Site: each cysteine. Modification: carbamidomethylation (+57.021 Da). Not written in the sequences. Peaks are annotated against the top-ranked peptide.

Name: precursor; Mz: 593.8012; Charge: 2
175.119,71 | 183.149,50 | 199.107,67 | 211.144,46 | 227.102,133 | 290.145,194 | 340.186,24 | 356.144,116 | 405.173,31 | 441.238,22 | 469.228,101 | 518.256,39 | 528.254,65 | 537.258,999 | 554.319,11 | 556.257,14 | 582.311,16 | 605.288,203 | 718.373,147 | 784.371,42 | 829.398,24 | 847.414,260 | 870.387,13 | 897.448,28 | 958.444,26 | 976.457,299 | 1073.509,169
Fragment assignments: 175.12 (y1); 183.15 (a2); 199.11 (internal-PE-CO); 211.14 (b2); 227.10 (internal-PE); 290.15 (y2); 340.19 (b3); 356.14 (internal-PEE); 405.17 (y3); 441.24 (a4); 469.23 (b4); 518.26 (y4); 528.25 (y9-H2O++); 537.26 (y9++); 554.32 (a5); 556.26 (internal-PEELS); 582.31 (b5); 605.29 (y5); 718.37 (y6); 829.40 (y7-H2O); 847.41 (y7); 897.45 (b8); 958.44 (y8-H2O); 976.46 (y8); 1073.51 (y9)
Putative peptide: IPEELSLDDR
Confidence: confident, 99%
Other contenders: none close
PTMs: none
Calculated mass: 1185.5877 Da
Precursor mass error: +0.1 ppm
Bonds covered: 9 of 9
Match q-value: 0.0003
Measured neutral mass: 1185.588 Da
Order not shown by the fragments: none

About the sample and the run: Instrument: Orbitrap Fusion ETD (fragmentation by HCD). Origin: chemical peptide synthesis.